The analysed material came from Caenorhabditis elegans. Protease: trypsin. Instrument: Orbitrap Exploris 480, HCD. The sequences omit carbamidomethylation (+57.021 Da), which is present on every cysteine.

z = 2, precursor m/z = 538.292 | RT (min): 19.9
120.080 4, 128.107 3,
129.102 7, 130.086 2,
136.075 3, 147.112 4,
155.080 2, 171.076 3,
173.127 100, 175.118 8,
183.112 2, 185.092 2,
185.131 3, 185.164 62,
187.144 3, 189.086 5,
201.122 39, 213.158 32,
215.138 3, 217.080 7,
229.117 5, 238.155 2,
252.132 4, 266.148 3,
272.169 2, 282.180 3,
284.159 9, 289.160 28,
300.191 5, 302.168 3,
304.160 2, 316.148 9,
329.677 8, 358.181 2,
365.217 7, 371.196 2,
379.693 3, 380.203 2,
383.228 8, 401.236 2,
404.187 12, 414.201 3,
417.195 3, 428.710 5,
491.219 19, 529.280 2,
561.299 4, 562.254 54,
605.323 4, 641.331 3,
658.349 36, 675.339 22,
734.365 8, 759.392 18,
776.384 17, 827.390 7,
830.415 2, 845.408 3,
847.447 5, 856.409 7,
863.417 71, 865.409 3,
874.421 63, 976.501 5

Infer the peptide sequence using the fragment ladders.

From precursor m/z 538.292 and charge 2+, the neutral mass comes to 1074.569 Da.

Series: y; read from: C-terminus; start: water plus a proton (19.018):
y1 175.118: +156.100 = R
y 289.160: +114.042 = perhaps N, or G + G
y 404.187: +115.027 = perhaps D
y 491.219: +87.032 = S
y 562.254: +71.035 = A
y 675.339: +113.085 = L/I
y 776.384: +101.045 = T
y 863.417: +87.033 = S
y 976.501: +113.084 = L/I
MH+ exceeds the last y ion by 99.08, corresponding to V

b ions in order from the N-terminus, measured from a proton (1.007):
b2 213.158: +212.151 = perhaps L/I + V (order unknown)
b3 300.191: +87.033 = S
b4 401.236: +101.045 = T

Reading, N- to C-terminus: VLSTLAS[115.027 Da][114.042 Da]R (unresolved stretches are given as masses). Read L as L or I.

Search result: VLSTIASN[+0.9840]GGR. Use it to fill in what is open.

115.027 Da is N[+0.9840], whose residues add up to 115.027.
114.042 Da is GG, whose residues add up to 114.043.
Peptide mass: 1074.567 Da (calculated).

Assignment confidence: secure
Peak assignments: 173.127 (internal LS-CO) | 863.417 (y9) | 185.164 (a2) | 562.254 (y6) | 201.122 (internal LS) | 213.158 (b2) | 289.160 (y3) | 675.339 (y7) | 491.219 (y5) | 776.384 (y8) | 404.187 (y4) | 284.159 (internal LST-H2O) | 175.118 (y1) | 383.228 (b4-H2O) | 976.501 (y10) | 189.086 (internal ST) | 300.191 (b3) | 845.408 (y9-H2O) | 379.693 (y8-H2O^2) | 282.180 (b3-H2O) | 171.076 (internal ST-H2O) | 302.168 (internal LST) | 187.144 (internal TI-CO) | 215.138 (internal TI) | 529.280 (precursor-H2O^2) | 183.112 (internal LS-H2O) | 401.236 (b4)